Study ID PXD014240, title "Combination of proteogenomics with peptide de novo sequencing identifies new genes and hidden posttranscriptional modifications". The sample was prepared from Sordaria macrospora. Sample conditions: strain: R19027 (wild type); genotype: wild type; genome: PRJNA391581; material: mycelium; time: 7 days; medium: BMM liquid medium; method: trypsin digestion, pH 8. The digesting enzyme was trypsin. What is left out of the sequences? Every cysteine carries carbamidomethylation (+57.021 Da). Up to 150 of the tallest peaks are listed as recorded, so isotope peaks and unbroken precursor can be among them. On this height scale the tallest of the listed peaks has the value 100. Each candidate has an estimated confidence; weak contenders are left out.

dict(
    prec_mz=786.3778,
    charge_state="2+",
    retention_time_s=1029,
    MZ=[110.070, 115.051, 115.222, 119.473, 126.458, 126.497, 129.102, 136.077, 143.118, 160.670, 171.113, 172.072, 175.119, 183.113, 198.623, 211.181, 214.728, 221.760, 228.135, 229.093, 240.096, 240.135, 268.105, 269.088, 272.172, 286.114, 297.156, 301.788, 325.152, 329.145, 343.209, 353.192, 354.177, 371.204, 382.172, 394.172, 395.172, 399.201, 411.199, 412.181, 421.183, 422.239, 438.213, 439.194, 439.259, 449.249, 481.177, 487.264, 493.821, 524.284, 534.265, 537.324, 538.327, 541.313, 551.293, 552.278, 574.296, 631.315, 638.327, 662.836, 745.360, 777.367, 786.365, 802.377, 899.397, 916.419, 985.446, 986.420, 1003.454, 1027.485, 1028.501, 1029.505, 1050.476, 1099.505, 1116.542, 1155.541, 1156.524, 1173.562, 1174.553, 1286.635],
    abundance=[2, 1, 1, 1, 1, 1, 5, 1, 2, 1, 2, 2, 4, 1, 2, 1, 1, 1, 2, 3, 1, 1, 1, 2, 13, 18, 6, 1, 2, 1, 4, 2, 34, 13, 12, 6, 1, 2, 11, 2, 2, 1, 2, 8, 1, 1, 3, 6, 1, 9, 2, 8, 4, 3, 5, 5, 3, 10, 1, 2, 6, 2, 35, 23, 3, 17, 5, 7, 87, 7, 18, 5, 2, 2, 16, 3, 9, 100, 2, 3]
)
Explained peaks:
| m/z | ion |
|---|---|
| 175.119 | y1 +R |
| 272.172 | y2 +P |
| 343.209 | y3 +A |
| 487.264 | y5 +GS |
| 574.296 | y6 +S |
| 631.315 | y7 +G |
| 745.360 | y8 +N |
| 802.377 | y9 +G |
| 916.419 | y10 +N |
| 1003.454 | y11 +S |
| 1116.542 | y12 +I |
| 1173.562 | y13 +G |
| 1286.635 | y14 +I |
| 115.051 | b2 +GG |
| 229.093 | b3 +N |
| 286.114 | b4 +G |
| 399.201 | b5 +I |
| 899.397 | y10-NH3 |
| 985.446 | y11-H2O |
| 986.420 | y11-NH3 |
| 1099.505 | y12-NH3 |
| 1155.541 | y13-H2O |
| 1156.524 | y13-NH3 |
| 268.105 | b4-H2O |
| 269.088 | b4-NH3 |
| 382.172 | b5-NH3 |
| 438.213 | b6-H2O |
| 439.194 | b6-NH3 |
| 551.293 | b7-H2O |
| 552.278 | b7-NH3 |
| 638.327 | b8-H2O |
| 371.204 | a5 |
| 777.367 | p-H2O^2 |
| 143.118 | int GI-CO |
| 171.113 | int GI |
| 172.072 | int GN |
| 228.135 | int GIG |
Best candidate: GGNGIGISNGNGSGSAPR
Confidence in the match: very strong
Theoretical neutral mass: 1570.7448 Da; Precursor mass error: -2.4 ppm; Intensity explained: 67%; Bonds covered: 15 of 17; Protein match: ER lumen protein retaining receptor (SMACR_02932, A0A8S9A0C5); Location: 273-290; Neutral mass: 1570.741 Da